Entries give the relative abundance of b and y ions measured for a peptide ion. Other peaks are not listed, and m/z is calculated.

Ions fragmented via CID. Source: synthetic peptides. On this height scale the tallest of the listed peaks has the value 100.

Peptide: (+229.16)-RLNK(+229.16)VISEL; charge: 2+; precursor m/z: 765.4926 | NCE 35
386.271 5 b1
485.832 11 b4^2
499.355 1 b2
516.319 1 y7^2
535.366 35 b5^2
591.908 27 b6^2
613.398 6 b3
635.424 21 b7^2
699.945 100 b8^2
917.587 2 y6
970.656 1 b4
1031.630 3 y7
1069.725 3 b5
1144.714 7 y8
1182.809 3 b6

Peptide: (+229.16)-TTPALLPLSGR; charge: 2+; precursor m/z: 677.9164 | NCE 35
232.140 1 y2
319.172 2 y3
331.218 25 b1
432.266 37 b2
462.287 3 y9^2
512.811 13 y10^2
529.318 33 b3
600.355 13 b4
642.393 12 y6
713.440 33 b5
755.477 8 y7
826.515 69 y8
923.576 100 b7
1024.615 33 y10
1036.660 7 b8
1123.692 2 b9
1180.714 5 b10

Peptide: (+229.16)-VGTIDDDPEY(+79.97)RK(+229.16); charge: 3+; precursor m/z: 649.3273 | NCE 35
329.239 2 b1
376.276 3 y1
388.207 35 y3^2
452.728 8 y4^2
487.308 2 b3
501.255 100 y5^2
558.768 19 y6^2
600.392 2 b4
616.281 6 y7^2
715.419 13 b5
785.853 2 b11^2
809.372 3 y11^2
830.446 26 b6
945.473 69 b7
1171.568 2 b9

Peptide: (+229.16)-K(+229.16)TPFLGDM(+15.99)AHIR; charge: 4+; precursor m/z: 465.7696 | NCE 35
175.119 8 y1
213.135 8 y3^2
248.653 2 y4^2
288.203 12 y2
294.218 2 b1^2
322.171 18 y5^2
344.742 15 b2^2
379.684 5 y6^2
408.195 8 y7^2
425.262 22 y3
496.299 18 y4
523.344 25 b5^2
524.958 8 b10^3
551.855 20 b6^2
562.653 5 b11^3
586.798 2 y10^2
587.428 5 b1
609.368 100 b7^2
643.334 2 y5
682.886 12 b8^2
718.405 5 b9^2
815.383 5 y7